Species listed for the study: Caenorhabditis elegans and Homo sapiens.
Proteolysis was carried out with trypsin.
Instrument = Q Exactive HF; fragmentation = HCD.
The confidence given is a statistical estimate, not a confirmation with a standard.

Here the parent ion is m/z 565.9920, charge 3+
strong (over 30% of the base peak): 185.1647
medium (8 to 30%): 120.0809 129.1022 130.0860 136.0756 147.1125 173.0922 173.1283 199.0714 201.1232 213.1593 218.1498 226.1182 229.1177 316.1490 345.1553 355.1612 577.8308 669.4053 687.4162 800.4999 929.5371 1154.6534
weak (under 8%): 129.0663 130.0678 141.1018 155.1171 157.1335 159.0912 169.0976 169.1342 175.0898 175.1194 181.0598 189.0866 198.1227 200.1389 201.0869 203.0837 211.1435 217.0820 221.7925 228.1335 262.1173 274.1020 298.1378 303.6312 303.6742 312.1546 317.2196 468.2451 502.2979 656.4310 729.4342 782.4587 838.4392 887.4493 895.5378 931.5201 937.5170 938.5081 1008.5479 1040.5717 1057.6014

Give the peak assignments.
a2 at 185.16, b2 at 213.16, y10 at 1154.65, y1 at 147.11, int. PQ at 226.12, y1-H2O at 129.10, y1-NH3 at 130.09, y2 at 218.15, y10^2+ at 577.83, int. ES-H2O at 199.07, y8 at 929.54, int. PQE at 355.16, y2-NH3 at 201.12, y6 at 687.42, y7 at 800.50, int. VES at 316.15, int. VE at 229.12, int. ES at 217.08, int. LPQE at 468.25, y5 at 502.30, int. PQ-CO at 198.12, y9-NH3 at 1040.57, y2-H2O at 200.14, y3 at 317.22, y9 at 1057.60, int. ES-CO at 189.09, int. VES-H2O at 298.14, int. LP at 211.14

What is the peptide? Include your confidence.
LVESLPQEIK(cam)ANVAK (90%)

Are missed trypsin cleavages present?
Zero.

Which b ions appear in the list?
b2.

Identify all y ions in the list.
y1, y2, y3, y5, y6, y7, y8, y9 and y10.

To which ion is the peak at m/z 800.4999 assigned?
The ion observed at m/z 800.4999 is y7. It represents the last 7 residues (IKANVAK), charge 1+.